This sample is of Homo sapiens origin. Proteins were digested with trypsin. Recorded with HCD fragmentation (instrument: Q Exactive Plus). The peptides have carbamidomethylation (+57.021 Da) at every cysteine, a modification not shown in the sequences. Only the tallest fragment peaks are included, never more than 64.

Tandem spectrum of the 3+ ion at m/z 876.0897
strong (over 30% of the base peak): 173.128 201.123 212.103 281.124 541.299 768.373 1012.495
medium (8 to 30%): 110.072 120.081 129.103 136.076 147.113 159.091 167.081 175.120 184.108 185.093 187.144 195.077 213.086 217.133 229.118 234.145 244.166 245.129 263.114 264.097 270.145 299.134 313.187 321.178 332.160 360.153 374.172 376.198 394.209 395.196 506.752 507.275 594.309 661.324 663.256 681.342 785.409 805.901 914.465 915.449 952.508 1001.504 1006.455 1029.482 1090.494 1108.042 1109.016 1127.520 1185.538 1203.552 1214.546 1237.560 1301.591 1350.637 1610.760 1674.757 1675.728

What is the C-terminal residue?
K, that is, lysine.

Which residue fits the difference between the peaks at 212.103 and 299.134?
The match is serine (S): gap 87.031, residue mass 87.032.

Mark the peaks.
m/z 147.113: y1
m/z 234.145: y2
m/z 321.178: y3
m/z 507.275: y5
m/z 594.309: y6
m/z 681.342: y7
m/z 768.373: y8
m/z 915.449: y9
m/z 1012.495: y10
m/z 506.752: y10(2+)
m/z 1127.520: y11
m/z 1214.546: y12
m/z 1301.591: y13
m/z 1674.757: y16
m/z 212.103: b2
m/z 299.134: b3
m/z 952.508: b9
m/z 129.103: y1-18
m/z 195.077: b2-17
m/z 281.124: b3-18
m/z 394.209: b4-18
m/z 395.196: b4-17
m/z 184.108: a2
m/z 167.081: int PS-18
m/z 173.128: int SL-28
m/z 185.093: int PS
m/z 201.123: int SL
m/z 213.086: int DP
m/z 217.133: int PF-28
m/z 229.118: int LD
m/z 245.129: int PF
m/z 313.187: int PSK
m/z 332.160: int PFS
m/z 374.172: int PFE
m/z 541.299: int PSKLD
m/z 120.081: Imm-F

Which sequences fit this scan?
1) NPSLPSKLDPFESSDPFSSSSVSSK, probability 0.99